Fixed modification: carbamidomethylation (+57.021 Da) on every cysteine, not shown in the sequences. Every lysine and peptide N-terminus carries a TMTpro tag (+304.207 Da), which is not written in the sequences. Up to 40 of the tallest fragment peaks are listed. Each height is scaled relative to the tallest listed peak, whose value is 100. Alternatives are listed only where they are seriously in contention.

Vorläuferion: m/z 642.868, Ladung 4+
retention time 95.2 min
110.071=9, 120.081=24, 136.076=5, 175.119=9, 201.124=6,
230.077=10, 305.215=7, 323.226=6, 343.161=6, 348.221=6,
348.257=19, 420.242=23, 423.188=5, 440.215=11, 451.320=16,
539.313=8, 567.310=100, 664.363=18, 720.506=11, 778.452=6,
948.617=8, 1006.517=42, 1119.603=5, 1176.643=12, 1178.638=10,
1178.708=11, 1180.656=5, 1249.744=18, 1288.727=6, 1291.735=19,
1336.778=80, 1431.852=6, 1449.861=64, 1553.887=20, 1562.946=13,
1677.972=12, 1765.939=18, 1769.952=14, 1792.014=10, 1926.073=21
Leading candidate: DFPLNDLLSATELDKIR
Est. probability: 0.99
Could also be: -
Molecular formula: C103[13C]14H192N24[15N]4O35
Theoretical neutral mass: 2567.4456 Da
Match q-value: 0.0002
Neutral mass: 2567.443 Da
What each peak is:
175.12  y1
720.51  y3
948.62  y5
1178.71  y7
1249.74  y8
1336.78  y9
1449.86  y10
1562.95  y11
1677.97  y12
1792.01  y13
420.24  b1
567.31  b2
664.36  b3
1006.52  b6
1119.60  b7
1431.85  y10-18
539.31  a2
201.12  int LS
230.08  int ND
343.16  int LND
440.22  int PLND
120.08  Imm-F
305.22  cleaved tag

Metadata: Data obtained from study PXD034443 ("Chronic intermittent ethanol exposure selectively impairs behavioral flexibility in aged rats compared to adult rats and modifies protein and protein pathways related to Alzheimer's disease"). The biological material was derived from Rattus norvegicus. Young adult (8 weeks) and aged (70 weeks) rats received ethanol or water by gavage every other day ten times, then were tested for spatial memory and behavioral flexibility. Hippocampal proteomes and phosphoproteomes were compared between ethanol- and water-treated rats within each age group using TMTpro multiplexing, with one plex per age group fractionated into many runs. Recorded for this sample: material: hippocampus; time: aged (70 weeks old at start); tmt mix: ethanol gavage and water gavage rats; fraction: 7. Digestion of the proteins employed trypsin. The measurements were made on Q Exactive HF.